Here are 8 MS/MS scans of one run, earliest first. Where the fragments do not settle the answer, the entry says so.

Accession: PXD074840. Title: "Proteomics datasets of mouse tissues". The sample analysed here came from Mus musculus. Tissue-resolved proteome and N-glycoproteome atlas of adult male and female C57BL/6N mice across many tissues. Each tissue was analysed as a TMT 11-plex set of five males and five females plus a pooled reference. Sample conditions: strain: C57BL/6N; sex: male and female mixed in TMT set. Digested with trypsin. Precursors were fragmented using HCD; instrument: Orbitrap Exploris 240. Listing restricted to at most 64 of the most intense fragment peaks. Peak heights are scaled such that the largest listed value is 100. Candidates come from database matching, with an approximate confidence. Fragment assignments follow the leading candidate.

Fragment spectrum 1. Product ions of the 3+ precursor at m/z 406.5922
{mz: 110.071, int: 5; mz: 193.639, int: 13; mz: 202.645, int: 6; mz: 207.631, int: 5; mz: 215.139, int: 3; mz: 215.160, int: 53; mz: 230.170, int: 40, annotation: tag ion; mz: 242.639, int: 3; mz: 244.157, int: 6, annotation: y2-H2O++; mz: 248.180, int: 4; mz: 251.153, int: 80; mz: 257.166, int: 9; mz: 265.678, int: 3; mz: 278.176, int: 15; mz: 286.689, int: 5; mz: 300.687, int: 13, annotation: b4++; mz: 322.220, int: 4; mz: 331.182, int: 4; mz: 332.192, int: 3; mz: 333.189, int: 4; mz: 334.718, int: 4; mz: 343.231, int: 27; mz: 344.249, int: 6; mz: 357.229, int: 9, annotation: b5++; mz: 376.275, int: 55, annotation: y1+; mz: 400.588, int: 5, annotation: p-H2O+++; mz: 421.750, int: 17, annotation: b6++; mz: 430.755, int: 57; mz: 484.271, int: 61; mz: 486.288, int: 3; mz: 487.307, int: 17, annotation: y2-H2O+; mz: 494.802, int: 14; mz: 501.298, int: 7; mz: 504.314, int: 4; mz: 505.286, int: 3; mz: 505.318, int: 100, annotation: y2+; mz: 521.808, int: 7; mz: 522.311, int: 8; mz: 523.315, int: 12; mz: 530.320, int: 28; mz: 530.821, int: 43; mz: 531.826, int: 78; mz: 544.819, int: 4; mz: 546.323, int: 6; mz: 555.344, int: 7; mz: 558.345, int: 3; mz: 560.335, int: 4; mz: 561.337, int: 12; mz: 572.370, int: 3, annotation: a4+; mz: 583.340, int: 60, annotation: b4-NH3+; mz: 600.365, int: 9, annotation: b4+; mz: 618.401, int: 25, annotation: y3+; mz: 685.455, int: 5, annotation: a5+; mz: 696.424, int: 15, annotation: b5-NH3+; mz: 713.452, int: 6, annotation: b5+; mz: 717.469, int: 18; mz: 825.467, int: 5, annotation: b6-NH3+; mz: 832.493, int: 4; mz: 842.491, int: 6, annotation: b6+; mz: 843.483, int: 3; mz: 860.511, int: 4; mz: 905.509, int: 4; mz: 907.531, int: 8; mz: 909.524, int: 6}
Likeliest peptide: GK(tmt)GQIEK(tmt), probability 0.70

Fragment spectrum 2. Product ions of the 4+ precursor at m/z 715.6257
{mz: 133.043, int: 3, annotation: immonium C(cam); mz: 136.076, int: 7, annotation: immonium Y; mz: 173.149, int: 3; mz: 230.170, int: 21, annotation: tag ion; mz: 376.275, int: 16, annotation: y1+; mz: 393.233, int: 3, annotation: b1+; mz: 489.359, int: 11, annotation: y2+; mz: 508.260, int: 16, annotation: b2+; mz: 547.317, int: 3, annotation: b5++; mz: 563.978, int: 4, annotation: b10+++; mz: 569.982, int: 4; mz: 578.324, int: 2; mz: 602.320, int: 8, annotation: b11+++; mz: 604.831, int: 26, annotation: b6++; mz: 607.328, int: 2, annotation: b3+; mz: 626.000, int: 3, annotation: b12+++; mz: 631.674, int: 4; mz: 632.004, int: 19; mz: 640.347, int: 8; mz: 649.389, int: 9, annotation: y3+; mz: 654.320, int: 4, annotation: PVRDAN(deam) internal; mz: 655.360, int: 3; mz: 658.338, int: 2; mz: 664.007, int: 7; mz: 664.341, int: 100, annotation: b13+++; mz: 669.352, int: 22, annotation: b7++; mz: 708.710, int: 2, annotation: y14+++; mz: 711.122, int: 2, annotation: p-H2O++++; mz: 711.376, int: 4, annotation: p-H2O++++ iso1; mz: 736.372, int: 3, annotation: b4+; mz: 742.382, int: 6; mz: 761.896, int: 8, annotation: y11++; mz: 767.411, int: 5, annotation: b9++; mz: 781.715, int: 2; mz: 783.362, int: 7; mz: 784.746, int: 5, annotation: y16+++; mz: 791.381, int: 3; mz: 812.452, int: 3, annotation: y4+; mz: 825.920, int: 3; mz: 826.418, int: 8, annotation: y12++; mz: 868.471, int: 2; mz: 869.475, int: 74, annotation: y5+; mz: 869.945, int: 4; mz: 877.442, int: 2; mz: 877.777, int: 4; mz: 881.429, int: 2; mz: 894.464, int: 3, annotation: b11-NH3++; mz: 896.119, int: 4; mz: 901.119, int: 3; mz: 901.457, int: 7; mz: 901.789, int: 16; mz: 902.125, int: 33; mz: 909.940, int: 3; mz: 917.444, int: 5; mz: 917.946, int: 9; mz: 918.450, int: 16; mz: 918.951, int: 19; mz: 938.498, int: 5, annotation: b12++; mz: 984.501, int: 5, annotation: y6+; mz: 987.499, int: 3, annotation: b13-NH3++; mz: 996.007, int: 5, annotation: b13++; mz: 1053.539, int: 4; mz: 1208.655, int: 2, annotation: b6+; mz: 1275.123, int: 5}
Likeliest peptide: (tmt)-YDVEK(tmt)DEPVRDAN(deam)GYC(cam)IK(tmt), probability 0.99
Protein: Long-chain fatty acid transport protein 2 (Slc27a2, O35488)

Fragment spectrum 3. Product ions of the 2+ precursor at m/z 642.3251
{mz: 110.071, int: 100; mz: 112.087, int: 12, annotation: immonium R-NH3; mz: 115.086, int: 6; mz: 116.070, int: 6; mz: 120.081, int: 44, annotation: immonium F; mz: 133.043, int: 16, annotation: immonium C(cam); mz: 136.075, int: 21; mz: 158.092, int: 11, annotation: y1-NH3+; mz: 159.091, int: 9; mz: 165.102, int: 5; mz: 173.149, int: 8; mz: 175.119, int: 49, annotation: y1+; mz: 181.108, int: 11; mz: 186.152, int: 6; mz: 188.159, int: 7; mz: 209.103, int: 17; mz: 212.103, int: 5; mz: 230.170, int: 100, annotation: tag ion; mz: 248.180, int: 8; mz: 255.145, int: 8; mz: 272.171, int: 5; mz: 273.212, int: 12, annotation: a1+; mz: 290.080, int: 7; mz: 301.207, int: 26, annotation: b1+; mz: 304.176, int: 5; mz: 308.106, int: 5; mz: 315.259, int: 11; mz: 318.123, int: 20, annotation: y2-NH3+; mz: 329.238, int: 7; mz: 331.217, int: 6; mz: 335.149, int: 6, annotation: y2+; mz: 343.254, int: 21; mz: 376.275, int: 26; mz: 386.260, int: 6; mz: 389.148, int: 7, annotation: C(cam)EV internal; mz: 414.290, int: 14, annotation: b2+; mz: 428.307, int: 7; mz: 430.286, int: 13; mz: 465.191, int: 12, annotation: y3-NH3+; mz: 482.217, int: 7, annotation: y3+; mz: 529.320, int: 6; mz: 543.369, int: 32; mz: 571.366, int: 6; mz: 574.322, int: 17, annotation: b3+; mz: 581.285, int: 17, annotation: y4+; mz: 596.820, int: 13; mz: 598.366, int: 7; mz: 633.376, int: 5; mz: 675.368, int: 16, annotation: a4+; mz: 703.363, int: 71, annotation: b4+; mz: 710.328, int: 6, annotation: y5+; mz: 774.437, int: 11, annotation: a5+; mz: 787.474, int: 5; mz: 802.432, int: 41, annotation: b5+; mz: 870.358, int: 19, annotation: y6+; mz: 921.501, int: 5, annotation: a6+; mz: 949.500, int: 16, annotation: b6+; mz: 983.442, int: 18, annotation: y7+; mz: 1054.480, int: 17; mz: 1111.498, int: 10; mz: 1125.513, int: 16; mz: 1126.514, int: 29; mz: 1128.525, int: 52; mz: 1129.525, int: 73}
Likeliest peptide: (tmt)-ALC(cam)EVFC(cam)R, probability 0.99
Protein: Glutathione hydrolase 1 proenzyme (Ggt1, Q60928)

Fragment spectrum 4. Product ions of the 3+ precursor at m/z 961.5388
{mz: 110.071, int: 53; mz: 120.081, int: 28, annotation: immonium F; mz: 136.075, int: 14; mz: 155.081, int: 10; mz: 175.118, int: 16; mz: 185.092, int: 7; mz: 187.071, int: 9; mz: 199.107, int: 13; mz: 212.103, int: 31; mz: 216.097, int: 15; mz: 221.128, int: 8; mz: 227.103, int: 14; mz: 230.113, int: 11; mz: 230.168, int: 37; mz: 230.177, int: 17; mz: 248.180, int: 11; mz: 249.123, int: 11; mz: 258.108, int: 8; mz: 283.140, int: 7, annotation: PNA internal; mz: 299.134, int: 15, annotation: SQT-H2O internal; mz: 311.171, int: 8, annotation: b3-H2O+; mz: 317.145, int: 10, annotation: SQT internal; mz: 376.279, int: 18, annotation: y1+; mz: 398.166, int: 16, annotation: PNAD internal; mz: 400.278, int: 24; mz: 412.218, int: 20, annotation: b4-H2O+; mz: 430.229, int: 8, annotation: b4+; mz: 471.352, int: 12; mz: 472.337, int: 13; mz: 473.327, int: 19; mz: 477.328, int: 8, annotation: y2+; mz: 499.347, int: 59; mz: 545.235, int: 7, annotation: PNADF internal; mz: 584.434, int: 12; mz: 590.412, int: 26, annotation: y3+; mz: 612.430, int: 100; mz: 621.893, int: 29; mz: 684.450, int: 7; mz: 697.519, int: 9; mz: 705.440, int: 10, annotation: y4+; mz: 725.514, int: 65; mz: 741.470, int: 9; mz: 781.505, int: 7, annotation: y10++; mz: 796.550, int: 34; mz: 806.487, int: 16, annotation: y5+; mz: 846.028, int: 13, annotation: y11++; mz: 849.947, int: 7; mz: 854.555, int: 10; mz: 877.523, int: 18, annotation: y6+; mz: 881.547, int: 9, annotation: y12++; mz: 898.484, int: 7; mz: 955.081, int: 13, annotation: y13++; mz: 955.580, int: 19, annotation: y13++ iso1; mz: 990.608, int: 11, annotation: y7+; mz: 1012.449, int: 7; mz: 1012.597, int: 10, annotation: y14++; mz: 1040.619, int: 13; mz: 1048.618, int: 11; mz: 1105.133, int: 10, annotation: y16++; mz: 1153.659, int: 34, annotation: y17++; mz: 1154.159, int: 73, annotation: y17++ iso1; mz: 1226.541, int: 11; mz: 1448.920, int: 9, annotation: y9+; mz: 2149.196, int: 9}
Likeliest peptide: LSQTFPNADFAEITK(tmt)LATDLTK(tmt), probability 0.99
Protein: Albumin (Alb, P07724)

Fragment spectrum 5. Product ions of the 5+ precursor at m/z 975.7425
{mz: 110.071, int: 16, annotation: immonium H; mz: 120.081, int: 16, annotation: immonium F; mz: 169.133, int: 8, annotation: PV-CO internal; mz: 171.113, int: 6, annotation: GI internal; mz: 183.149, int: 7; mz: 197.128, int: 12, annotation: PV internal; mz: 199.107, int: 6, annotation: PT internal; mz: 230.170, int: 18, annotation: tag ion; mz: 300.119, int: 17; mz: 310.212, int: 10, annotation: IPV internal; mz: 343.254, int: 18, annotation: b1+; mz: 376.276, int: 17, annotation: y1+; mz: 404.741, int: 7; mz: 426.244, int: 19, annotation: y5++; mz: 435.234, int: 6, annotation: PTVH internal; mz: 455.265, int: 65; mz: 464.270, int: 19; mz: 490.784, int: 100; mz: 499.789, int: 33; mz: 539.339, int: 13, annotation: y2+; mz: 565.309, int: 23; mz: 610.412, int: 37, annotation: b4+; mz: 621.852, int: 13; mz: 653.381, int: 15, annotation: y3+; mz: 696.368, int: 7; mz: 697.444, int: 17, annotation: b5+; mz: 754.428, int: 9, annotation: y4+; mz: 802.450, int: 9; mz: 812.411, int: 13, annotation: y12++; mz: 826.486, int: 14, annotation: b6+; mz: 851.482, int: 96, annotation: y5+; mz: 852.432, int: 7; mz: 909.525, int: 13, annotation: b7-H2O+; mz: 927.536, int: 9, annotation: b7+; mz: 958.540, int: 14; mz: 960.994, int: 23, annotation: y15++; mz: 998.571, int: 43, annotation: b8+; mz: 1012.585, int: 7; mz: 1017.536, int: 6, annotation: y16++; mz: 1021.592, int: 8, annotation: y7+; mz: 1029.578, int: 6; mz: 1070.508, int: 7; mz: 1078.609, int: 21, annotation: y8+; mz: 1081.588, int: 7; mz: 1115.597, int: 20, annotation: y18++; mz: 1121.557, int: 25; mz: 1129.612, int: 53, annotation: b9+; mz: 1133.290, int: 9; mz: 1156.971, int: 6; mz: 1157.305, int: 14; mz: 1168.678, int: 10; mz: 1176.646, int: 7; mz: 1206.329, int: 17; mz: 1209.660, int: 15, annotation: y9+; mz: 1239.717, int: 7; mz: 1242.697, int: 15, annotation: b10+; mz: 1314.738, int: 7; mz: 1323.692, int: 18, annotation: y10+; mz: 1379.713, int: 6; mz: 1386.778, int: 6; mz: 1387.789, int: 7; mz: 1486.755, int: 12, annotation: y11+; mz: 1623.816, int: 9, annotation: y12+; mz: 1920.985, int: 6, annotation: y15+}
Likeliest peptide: (tmt)-LPGISETAMIFAGVDVTK(tmt)EP(ox)IPVLPTVHYNMGGIPTNYK(tmt) picked at isotope +1, probability 0.55 / (tmt)-LPGISETAMIFAGVDVTK(tmt)EPIP(ox)VLPTVHYNMGGIPTNYK(tmt) picked at isotope +1, probability 0.30
Localization is not certain.
Protein: Succinate dehydrogenase [ubiquinone] flavoprotein subunit, mitochondrial (Sdha, Q8K2B3)

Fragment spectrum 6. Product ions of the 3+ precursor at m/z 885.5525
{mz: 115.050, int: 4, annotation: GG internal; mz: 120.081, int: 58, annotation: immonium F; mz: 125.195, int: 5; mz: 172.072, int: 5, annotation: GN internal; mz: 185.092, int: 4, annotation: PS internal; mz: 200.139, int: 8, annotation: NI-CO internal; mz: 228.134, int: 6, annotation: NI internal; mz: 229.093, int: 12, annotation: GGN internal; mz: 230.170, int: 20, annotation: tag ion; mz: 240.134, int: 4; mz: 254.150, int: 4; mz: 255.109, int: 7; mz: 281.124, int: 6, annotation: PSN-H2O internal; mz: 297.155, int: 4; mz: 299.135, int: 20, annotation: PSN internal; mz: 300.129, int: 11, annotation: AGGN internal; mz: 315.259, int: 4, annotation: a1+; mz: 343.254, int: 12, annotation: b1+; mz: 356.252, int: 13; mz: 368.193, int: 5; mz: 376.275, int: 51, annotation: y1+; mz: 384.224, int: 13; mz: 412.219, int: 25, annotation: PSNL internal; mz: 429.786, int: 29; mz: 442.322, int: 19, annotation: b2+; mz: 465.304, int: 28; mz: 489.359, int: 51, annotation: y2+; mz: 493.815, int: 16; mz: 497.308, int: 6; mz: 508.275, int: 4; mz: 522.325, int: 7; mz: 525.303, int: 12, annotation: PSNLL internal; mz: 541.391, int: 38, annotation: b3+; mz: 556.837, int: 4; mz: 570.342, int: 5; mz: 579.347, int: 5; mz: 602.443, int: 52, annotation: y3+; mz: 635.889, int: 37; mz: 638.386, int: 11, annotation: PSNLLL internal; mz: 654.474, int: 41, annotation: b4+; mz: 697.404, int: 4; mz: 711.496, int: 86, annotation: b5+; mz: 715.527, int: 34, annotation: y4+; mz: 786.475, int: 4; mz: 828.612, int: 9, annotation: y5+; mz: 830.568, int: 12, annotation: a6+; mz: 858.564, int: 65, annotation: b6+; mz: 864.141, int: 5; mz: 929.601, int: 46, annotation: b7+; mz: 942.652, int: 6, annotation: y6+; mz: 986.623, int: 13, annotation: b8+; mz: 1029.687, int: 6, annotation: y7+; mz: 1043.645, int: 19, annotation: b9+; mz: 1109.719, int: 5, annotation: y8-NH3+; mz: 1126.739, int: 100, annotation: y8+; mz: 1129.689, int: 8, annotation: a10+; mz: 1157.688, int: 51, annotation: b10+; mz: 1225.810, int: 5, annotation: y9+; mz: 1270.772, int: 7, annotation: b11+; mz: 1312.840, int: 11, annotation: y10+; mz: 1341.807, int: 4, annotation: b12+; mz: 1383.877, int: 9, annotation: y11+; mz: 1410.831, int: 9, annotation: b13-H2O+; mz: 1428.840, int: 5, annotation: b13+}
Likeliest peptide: (tmt)-IVVLGFAGGNIASVPSNLLLLK(tmt) picked at isotope +1, probability 0.99
Protein: Quinone oxidoreductase-like protein 2 (Cryzl2, Q3UNZ8)

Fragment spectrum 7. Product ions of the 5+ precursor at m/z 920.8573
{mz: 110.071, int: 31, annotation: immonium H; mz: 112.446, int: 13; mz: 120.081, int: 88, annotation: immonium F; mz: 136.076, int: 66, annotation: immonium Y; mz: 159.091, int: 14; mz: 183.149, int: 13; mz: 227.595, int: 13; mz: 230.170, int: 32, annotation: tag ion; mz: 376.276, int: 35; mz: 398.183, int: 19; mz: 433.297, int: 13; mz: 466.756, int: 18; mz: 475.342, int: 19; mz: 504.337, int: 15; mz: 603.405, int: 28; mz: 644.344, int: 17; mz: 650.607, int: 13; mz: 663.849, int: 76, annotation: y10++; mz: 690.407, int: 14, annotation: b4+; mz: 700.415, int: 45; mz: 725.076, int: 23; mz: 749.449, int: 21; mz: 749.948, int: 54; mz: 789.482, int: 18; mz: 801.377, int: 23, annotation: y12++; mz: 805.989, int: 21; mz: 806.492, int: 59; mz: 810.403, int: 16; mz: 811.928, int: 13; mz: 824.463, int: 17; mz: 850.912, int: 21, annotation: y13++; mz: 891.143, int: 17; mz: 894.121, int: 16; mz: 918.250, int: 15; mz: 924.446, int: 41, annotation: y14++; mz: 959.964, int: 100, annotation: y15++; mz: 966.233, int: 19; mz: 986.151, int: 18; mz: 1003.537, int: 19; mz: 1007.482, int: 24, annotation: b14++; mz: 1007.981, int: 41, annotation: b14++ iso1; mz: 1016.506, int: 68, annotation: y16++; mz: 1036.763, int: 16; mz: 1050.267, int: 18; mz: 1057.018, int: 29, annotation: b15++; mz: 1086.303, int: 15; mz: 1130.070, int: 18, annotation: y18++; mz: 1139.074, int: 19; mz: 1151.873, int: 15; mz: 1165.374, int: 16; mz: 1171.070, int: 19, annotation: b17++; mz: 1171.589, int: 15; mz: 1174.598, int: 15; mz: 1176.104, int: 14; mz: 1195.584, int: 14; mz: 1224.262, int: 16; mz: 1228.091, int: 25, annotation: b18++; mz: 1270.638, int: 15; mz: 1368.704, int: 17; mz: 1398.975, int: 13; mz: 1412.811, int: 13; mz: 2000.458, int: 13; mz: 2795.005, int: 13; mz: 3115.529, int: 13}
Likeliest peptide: (tmt)-M(ox)TVLQNYFEQNRDEVLDNLLAFVC(cam)DIRPEIHENYR picked at isotope +1, probability 0.90
Protein: V-type proton ATPase subunit G 1 (Atp6v1g1, Q9CR51)

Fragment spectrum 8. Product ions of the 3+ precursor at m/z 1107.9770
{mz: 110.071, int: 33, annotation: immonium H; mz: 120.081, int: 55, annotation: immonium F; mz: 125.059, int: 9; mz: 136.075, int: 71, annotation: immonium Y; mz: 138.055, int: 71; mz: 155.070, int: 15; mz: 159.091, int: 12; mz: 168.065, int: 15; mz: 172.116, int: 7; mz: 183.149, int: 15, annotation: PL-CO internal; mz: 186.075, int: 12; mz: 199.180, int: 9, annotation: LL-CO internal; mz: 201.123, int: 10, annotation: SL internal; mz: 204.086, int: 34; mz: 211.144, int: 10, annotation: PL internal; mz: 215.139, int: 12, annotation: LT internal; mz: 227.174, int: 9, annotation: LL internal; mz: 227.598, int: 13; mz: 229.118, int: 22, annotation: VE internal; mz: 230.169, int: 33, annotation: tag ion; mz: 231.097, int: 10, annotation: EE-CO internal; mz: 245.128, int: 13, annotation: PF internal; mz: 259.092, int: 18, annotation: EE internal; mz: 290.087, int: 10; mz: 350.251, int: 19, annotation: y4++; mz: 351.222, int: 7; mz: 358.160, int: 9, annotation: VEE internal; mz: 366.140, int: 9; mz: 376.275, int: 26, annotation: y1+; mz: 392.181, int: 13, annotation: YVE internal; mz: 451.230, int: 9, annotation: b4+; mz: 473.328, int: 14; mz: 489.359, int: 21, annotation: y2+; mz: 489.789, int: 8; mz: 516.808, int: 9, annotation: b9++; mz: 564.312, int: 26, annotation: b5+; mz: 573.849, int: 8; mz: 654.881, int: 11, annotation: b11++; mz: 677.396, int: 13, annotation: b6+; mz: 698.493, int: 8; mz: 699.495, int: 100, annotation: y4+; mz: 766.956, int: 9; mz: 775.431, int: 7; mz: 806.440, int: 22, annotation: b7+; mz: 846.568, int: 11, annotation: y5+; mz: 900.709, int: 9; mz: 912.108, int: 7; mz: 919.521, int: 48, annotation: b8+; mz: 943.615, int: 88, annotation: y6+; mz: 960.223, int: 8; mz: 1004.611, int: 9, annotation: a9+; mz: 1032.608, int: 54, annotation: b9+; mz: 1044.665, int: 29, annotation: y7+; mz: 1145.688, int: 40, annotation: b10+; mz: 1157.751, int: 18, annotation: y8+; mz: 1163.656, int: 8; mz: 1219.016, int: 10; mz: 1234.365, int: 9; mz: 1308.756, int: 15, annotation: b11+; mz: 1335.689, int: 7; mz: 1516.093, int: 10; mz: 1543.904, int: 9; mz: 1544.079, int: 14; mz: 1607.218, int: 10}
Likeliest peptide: VDVHLLELLLYVEELDASLLTPFPLLK(tmt), probability 0.99
Protein: Glutathione S-transferase A2 (Gsta2, P10648)